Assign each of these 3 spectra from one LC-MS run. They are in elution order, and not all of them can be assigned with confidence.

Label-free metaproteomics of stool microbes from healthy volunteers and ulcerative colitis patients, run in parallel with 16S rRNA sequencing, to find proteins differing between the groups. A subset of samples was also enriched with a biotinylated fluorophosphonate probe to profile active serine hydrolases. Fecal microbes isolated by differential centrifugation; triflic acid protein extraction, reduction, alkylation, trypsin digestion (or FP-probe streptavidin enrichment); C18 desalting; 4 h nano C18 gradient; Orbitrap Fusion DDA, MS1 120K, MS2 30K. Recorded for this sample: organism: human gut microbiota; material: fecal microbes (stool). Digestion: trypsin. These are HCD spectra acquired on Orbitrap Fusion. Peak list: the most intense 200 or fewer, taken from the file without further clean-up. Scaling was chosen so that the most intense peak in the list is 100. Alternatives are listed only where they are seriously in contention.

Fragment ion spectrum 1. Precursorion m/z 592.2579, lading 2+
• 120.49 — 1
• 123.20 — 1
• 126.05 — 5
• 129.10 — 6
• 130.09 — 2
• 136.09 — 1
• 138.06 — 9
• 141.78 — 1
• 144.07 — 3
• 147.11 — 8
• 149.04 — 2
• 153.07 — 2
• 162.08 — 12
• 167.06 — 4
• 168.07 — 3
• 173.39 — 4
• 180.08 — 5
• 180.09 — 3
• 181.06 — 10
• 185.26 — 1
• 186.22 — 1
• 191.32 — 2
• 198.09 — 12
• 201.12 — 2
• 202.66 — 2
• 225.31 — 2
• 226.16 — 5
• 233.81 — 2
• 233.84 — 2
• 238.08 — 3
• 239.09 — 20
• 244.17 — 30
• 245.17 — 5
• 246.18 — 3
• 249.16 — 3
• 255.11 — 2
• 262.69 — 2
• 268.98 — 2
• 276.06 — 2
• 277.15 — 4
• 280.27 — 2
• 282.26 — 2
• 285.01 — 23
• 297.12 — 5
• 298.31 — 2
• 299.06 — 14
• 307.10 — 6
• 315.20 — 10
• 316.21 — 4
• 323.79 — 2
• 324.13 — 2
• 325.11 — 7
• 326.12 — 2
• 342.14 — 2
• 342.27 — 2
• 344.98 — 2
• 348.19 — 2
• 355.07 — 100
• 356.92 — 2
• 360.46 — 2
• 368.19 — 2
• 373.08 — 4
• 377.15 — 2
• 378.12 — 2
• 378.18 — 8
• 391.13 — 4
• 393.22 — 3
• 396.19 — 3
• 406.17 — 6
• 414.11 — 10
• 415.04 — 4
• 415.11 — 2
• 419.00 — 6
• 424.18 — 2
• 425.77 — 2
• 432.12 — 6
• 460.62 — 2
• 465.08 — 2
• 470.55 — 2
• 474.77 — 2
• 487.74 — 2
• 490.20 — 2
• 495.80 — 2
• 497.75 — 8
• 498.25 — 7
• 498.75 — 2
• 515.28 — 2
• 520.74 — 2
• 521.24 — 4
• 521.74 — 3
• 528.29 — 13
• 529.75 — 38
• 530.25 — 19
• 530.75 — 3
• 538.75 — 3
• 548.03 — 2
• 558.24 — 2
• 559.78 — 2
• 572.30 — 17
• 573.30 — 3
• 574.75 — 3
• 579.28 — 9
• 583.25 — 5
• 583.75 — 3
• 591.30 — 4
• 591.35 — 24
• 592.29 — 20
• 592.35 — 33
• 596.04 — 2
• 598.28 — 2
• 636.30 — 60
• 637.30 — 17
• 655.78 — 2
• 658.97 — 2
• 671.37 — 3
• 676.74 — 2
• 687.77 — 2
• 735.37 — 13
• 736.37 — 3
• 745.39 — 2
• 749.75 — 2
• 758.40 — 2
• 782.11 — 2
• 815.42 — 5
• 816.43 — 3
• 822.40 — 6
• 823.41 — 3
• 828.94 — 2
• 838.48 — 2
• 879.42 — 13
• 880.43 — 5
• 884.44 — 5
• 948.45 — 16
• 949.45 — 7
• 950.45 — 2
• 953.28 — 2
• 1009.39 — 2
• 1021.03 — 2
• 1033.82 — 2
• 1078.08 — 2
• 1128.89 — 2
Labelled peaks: nothing assigned
ID: unknown

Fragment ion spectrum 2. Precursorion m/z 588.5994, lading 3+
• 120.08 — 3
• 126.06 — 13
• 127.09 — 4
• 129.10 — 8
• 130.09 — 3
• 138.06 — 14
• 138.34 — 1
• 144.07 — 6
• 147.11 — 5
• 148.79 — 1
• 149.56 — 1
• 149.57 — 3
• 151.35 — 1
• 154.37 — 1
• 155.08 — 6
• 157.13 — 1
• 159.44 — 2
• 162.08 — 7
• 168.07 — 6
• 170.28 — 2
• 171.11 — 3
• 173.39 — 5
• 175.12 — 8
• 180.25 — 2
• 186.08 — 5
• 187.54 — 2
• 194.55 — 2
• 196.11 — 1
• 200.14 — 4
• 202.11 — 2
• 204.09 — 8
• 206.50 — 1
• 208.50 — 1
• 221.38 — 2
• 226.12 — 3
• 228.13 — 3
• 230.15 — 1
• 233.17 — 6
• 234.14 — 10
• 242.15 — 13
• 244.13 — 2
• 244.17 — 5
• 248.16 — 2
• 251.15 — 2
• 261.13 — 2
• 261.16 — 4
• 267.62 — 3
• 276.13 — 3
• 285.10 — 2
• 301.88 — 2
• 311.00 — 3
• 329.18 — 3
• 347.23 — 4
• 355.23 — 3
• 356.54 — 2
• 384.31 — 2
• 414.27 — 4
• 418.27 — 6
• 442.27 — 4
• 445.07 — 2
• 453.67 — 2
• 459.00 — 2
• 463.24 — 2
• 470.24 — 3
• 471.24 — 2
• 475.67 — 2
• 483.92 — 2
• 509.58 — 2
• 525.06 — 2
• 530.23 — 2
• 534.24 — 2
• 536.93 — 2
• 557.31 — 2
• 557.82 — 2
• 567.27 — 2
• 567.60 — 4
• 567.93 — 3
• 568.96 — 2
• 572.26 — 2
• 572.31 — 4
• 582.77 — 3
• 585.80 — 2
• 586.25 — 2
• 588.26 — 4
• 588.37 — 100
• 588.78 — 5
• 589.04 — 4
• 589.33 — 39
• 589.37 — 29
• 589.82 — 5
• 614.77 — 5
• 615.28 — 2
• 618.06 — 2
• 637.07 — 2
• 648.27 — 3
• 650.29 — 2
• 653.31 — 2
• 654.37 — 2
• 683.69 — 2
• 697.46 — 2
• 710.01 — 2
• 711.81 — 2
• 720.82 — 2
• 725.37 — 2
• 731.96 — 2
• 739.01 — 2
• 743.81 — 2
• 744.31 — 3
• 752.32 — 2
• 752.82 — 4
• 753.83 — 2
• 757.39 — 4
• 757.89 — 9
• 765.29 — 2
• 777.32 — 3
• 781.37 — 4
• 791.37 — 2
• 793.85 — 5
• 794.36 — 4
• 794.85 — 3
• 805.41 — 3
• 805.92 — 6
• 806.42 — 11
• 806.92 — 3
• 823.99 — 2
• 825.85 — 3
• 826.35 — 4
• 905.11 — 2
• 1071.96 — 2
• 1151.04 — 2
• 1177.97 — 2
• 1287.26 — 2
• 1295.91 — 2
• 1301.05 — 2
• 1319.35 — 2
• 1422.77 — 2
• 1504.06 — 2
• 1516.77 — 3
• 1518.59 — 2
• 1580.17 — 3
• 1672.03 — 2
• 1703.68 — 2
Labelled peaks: 175.12 y1; 534.24 y4; 267.62 y4 2+; 648.27 y5; 777.32 y6; 614.77 y10 2+; 752.32 y12 2+; 825.85 y13 2+; 261.16 b2; 470.24 y4-CH4SO; 582.77 y10-CH4SO 2+; 743.81 y12-NH3 2+; 793.85 y13-CH4SO 2+; 233.17 a2; 567.27 prec-CH4SO 3+; 120.08 Imm-F; 567.60 prec-CH4SO 3+ M+1; 567.93 prec-CH4SO 3+ M+2; 744.31 y12-NH3 2+ M+1; 752.82 y12 2+ M+1; 794.36 y13-CH4SO 2+ M+1; 826.35 y13 2+ M+1
ID: IFQM(+15.99)HADKENPM(+15.99)DR
Certainty: 80%
Runners-up: something unlisted (prob. 20%)

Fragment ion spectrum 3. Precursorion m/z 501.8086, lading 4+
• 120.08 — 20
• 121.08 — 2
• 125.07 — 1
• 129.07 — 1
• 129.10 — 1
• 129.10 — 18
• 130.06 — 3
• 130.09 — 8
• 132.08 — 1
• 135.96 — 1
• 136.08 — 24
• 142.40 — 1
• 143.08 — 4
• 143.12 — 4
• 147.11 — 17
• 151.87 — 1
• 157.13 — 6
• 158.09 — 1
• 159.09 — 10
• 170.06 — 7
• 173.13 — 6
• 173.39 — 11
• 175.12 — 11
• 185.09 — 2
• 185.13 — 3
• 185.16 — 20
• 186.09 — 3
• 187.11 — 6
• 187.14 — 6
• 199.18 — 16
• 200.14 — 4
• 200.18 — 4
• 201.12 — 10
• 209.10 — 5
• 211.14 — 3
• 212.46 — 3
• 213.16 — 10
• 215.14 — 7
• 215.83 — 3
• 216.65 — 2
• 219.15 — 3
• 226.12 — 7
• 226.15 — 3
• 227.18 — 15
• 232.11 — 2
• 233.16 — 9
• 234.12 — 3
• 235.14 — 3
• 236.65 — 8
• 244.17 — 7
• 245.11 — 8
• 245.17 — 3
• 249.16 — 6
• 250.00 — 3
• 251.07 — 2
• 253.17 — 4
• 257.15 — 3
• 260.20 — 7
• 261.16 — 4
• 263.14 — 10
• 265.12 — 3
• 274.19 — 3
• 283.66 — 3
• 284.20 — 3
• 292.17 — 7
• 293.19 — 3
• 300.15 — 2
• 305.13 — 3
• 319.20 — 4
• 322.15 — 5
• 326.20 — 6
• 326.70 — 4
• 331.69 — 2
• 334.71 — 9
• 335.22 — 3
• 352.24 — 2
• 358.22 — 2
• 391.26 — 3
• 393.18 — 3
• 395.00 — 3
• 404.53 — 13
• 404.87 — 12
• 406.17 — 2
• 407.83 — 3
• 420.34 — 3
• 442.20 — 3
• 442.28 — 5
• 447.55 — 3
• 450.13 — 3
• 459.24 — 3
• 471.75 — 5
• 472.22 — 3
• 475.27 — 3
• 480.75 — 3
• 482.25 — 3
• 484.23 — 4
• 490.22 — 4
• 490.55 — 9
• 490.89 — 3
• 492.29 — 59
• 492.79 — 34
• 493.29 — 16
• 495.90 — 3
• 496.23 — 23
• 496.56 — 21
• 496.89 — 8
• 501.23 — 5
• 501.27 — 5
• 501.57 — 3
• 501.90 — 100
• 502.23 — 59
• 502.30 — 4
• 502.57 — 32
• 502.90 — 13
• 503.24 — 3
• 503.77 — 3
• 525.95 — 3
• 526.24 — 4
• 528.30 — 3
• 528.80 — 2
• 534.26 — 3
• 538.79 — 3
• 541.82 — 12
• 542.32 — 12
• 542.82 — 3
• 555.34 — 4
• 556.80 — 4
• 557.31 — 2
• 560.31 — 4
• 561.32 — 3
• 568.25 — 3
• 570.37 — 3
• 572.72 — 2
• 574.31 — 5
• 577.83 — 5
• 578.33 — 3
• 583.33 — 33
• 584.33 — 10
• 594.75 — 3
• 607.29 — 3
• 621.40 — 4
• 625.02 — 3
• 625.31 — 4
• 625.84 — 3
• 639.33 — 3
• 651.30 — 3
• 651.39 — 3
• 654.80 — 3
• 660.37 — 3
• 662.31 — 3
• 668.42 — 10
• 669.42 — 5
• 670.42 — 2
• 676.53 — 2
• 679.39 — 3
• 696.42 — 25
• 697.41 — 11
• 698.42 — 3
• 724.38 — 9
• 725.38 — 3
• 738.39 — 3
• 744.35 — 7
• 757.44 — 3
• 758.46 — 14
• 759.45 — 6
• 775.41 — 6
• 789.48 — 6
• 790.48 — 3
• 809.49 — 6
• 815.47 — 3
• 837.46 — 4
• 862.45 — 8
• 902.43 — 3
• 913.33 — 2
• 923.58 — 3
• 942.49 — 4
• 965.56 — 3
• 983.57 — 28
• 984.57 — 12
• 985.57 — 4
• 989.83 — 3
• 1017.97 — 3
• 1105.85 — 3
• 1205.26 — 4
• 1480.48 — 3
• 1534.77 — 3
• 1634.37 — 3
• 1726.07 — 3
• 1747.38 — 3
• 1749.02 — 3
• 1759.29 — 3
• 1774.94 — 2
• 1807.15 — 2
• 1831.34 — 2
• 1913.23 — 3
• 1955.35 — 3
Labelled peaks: nothing assigned
ID: unknown